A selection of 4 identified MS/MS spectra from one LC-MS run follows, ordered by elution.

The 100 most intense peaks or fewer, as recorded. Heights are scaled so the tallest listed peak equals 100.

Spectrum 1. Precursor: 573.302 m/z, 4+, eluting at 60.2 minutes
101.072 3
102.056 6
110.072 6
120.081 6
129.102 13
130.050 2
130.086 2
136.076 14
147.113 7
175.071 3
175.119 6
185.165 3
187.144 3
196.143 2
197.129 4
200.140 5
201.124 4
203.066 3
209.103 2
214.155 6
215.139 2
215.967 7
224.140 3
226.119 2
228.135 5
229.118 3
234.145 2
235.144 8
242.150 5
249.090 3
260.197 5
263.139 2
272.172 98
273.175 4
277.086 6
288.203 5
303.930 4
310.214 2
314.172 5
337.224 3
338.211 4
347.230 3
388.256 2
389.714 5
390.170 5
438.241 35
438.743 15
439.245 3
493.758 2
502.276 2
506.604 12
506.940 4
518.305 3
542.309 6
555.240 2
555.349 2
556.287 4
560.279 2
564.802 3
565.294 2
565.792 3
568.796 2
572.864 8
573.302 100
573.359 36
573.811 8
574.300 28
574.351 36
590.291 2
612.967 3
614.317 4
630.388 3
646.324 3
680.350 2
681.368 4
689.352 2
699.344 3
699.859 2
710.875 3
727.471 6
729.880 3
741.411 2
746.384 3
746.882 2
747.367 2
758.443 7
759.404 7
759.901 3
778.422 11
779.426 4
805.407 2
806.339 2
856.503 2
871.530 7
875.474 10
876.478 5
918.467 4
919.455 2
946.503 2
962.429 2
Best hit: QLIVGVNKMDSTEPPYSQKR, 0.90
Elemental formula: C99H164N28O32S | Matched intensity: 34% | Measured neutral mass: 2289.179 Da
Identified fragments: 101.072 = a1+; 102.056 = immonium E; 136.076 = immonium Y; 175.119 = y1+; 214.155 = a2+; 224.140 = b2-H2O+; 242.150 = b2+; 337.224 = b3-H2O+; 338.211 = b3-NH3+; 389.714 = y6++; 438.241 = y7++; 438.743 = y7++ 13C; 439.245 = y7++ 13C2; 493.758 = y8-H2O++; 518.305 = y4+; 568.796 = precursor-H2O++++; 573.302 = precursor++++; 612.967 = y16+++; 681.368 = y5+; 778.422 = y6+; 779.426 = y6+ 13C; 875.474 = y7+; 876.478 = y7+ 13C

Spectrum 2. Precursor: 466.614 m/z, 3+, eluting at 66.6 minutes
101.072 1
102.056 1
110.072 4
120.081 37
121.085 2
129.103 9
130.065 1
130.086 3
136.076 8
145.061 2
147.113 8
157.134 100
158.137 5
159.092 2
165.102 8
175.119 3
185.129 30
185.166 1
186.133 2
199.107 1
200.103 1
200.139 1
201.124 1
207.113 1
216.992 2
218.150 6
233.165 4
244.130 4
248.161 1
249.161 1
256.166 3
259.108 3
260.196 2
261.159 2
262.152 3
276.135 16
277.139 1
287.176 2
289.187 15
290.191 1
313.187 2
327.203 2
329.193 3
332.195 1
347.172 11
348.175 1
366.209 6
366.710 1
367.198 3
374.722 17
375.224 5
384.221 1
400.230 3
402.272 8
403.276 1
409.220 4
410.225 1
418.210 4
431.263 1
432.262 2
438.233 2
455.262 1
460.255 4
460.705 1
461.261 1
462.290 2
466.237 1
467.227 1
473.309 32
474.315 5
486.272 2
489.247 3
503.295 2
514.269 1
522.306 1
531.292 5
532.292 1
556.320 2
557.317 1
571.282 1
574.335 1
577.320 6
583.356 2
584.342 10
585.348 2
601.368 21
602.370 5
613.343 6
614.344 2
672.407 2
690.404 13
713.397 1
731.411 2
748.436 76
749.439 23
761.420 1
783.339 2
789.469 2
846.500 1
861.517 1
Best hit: IKGPIYLGGVAPGR, 0.90
Elemental formula: C65H108N18O16 | Matched intensity: 6% | Measured neutral mass: 1396.820 Da
Identified fragments: 136.076 = immonium Y; 165.102 = y3++; 175.119 = y1+; 329.193 = y3+; 400.230 = y4+; 556.320 = y6+; 613.343 = y7+; 614.344 = y7+ 13C; 672.407 = b6+
Probably mixed in: AIFQAIAAK [z=2] - 147.113 = y1+; 185.129 = b2+; 218.150 = y2+; 289.187 = y3+; 332.195 = b3+; 402.272 = y4+; 460.255 = b4+; 473.309 = y5+; 531.292 = b5+; 601.368 = y6+; 748.436 = y7+; 861.517 = y8+

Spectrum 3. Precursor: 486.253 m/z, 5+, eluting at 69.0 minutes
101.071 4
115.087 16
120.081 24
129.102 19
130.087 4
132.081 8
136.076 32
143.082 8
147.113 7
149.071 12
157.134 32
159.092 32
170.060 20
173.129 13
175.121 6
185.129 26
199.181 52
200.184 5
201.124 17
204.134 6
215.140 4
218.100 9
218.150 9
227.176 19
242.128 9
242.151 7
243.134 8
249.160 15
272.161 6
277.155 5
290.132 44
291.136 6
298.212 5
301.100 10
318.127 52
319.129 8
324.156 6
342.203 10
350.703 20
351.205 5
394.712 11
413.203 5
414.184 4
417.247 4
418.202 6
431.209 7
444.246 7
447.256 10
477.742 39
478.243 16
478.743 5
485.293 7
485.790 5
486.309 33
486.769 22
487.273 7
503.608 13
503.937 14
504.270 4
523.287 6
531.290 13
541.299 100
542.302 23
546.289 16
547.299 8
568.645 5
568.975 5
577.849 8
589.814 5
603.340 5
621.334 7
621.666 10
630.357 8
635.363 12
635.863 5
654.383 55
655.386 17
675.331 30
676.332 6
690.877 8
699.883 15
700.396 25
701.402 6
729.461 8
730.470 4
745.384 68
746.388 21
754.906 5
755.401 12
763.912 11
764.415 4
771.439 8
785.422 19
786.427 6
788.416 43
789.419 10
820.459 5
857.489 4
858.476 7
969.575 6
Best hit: MEKGEHSIVYLKPSYAFGSVGK, 0.90
Elemental formula: C111H171N27O32S | Matched intensity: 8% | Measured neutral mass: 2426.229 Da
Identified fragments: 120.081 = immonium F; 129.102 = y1-H2O+; 130.087 = y1-NH3+; 136.076 = immonium Y; 147.113 = y1+; 204.134 = y2+; 447.256 = y5+; 699.883 = y13-H2O++; 858.476 = y16++
Probably mixed in: WMIPPEAK [z=2] - 218.150 = y2+; 318.127 = b2+; 431.209 = b3+; 444.246 = y4+; 541.299 = y5+; 654.383 = y6+; 785.422 = y7+

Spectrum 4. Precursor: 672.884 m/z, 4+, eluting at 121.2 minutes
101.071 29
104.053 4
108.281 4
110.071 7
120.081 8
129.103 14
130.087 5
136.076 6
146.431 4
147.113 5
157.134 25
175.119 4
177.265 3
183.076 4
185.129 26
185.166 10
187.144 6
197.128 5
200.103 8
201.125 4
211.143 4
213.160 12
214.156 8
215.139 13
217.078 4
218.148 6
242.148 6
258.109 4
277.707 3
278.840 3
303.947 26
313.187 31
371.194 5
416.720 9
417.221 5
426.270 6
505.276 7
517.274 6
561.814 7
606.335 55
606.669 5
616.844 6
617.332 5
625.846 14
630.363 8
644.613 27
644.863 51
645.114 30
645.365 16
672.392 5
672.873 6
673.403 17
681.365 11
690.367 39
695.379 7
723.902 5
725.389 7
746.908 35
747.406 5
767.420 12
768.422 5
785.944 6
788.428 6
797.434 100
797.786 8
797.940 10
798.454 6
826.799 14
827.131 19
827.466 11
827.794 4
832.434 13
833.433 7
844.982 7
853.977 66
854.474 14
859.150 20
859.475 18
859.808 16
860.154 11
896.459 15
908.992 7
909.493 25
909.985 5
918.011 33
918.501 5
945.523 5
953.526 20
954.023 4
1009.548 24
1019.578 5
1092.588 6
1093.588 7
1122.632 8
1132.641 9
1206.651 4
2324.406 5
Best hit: IPSGLQELKYLQIIFLHYNSIAK, 0.90
Elemental formula: C128H202N30O33 | Matched intensity: 29% | Measured neutral mass: 2687.507 Da
Identified fragments: 101.071 = immonium Q; 110.071 = immonium H; 120.081 = immonium F; 129.103 = y1-H2O+; 130.087 = y1-NH3+; 136.076 = immonium Y; 147.113 = y1+; 201.125 = y2-NH3+; 211.143 = b2+; 218.148 = y2+; 416.720 = y7++; 417.221 = y7++ 13C; 644.613 = y22++++; 644.863 = y22++++ 13C; 645.114 = y22++++ 13C2; 645.365 = y22++++ 13C3; 695.379 = y6+; 723.902 = y12++; 725.389 = b7+; 797.786 = y20+++; 826.799 = y21+++; 827.131 = y21+++ 13C; 827.466 = y21+++ 13C2; 827.794 = y21+++ 13C3; 832.434 = y7+; 833.433 = y7+ 13C; 859.150 = y22+++; 945.523 = y8+; 1092.588 = y9+; 1093.588 = y9+ 13C
Probably mixed in: LAQLTLEQILEHLDNLR [z=3] - 175.119 = y1+; 185.129 = b2+; 313.187 = b3+; 426.270 = b4+; 517.274 = y4+; 630.363 = y5+; 767.420 = y6+; 896.459 = y7+; 1009.548 = y8+; 1122.632 = y9+

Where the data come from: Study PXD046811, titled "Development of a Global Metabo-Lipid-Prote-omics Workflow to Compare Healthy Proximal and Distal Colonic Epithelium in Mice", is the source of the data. Sampled organism(s): Mus musculus. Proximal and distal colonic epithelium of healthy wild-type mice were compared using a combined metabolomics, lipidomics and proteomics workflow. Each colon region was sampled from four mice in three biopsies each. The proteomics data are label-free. The protease used was trypsin. How were the spectra acquired? On Q Exactive HF-X, using HCD.